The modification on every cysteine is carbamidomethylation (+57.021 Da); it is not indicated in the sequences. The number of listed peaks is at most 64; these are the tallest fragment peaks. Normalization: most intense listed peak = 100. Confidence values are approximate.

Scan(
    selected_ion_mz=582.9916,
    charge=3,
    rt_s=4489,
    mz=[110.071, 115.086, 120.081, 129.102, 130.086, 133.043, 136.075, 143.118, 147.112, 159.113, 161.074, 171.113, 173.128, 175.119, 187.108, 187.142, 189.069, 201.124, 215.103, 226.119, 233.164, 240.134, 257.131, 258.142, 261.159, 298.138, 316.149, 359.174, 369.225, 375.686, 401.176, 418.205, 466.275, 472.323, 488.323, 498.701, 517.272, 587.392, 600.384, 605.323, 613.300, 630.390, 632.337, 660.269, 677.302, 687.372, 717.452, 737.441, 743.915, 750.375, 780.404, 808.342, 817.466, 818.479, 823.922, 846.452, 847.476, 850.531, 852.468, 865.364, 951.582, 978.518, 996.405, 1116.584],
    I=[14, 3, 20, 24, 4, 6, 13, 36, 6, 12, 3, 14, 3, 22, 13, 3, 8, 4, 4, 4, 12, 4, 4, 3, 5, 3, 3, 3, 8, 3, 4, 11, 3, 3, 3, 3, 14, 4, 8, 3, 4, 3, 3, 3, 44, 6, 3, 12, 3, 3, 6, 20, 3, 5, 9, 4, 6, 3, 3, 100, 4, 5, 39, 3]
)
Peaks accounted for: 147.11 y1+ +K, 630.39 y5+, 1116.58 y9+, 687.37 y11++ +EK, 743.92 y12++ +L, 261.16 b2+ +LF, 129.10 y1-H2O+, 130.09 y1-NH3+, 258.14 y2-NH3+, 233.16 a2+, 120.08 immonium F
Call: LFLEKDEEIKNLQK - 0.90
PTMs: none; Chemical formula: C79H131N19O25; Cleavages seen: 5 of 13; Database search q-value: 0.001; Measured neutral mass: 1745.953 Da
Likely interfering peptide: DVTLHQALLR [z=2] - 175.12 y1+, 215.10 b2+, 316.15 b3+, 472.32 y4+, 600.38 y5+, 737.44 y6+

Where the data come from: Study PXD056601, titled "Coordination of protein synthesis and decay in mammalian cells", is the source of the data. Sampled organism(s): Mus musculus. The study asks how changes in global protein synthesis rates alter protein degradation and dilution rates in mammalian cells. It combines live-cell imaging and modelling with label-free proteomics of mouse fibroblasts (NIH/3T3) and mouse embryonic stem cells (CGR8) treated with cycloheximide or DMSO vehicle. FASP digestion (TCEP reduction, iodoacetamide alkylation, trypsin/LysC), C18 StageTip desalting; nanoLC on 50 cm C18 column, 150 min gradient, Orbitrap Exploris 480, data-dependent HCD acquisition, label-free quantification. Digestion enzyme: trypsin. These are HCD spectra acquired on Orbitrap Exploris 480.